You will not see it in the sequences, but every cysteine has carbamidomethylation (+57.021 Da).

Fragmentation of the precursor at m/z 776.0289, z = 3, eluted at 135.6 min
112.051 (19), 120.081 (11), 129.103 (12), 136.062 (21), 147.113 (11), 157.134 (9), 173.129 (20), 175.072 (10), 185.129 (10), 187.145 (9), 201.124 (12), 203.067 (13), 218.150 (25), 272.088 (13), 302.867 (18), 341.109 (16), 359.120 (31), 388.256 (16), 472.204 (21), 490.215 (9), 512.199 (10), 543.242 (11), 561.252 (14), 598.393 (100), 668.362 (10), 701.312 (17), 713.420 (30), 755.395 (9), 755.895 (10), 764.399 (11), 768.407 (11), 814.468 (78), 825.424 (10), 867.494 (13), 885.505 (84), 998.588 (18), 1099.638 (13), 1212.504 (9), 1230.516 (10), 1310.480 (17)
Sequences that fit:
1. DSSSLAGT(ph)PSDETLATDPLGLAK	75%
2. DSSSLAGTPS(ph)DETLATDPLGLAK	25%
Protein match: Liprin-alpha-3 (PPFIA3, O75145)
Peak assignments under the best match:
- 129.103: y1-H2O+
- 147.113: y1+
- 157.134: int LA-CO
- 175.072: a2+
- 185.129: int LA
- 201.124: y2-NH3+
- 203.067: b2+
- 218.150: y2+
- 272.088: b3-H2O+
- 359.120: b4-H2O+
- 388.256: y4+
- 472.204: b5-H2O+
- 490.215: b5+
- 543.242: b6-H2O+
- 561.252: b6+
- 598.393: y6+
- 701.312: b8-H3PO4+
- 713.420: y7+
- 755.395: y15-H2O++
- 755.895: y15-H2O++ isotope
- 764.399: y15++
- 814.468: y8+
- 867.494: y9-H2O+
- 885.505: y9+
- 998.588: y10+
- 1099.638: y11+
- 1230.516: b13-H3PO4+
- 1310.480: b13-H2O+

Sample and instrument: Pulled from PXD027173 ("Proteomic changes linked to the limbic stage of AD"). The sample comes from Homo sapiens. Experimental condition: material: brain tissue, entorhinal cortex; clinical group: Alzheimer's disease (Braak stage III-IV); extract: Fe(III)-IMAC phosphopeptide enrichment. For digestion, trypsin was used. The fragmentation method was HCD, and the measurements were made on Q Exactive HF.